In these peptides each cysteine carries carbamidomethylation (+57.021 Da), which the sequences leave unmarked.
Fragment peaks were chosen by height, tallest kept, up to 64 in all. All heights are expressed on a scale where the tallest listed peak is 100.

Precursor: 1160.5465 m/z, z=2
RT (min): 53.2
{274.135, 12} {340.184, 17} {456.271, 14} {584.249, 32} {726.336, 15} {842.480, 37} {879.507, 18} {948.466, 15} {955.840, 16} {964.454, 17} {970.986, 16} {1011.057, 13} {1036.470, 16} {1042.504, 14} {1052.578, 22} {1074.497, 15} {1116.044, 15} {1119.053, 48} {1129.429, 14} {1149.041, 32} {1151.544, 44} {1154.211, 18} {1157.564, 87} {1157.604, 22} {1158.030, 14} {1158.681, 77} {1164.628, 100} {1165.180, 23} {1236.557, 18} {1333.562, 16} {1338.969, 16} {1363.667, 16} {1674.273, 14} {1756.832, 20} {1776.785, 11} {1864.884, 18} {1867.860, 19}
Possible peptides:
1. EVSHMCPFNSAAFPDSLAIAR, 60%
Peak identities:
prec-H2O(2+): 1151.544
y8: 842.480
b5: 584.249
y17: 1867.860

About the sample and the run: Sampled organism(s): Arabidopsis thaliana. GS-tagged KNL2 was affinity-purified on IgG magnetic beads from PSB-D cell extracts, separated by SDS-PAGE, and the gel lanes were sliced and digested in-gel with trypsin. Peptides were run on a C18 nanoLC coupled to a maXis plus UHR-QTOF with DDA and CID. Conditions of this sample: extract: IgG bead affinity purification, in-gel tryptic digest. Proteins were cut into peptides with trypsin. Data were collected on maXis.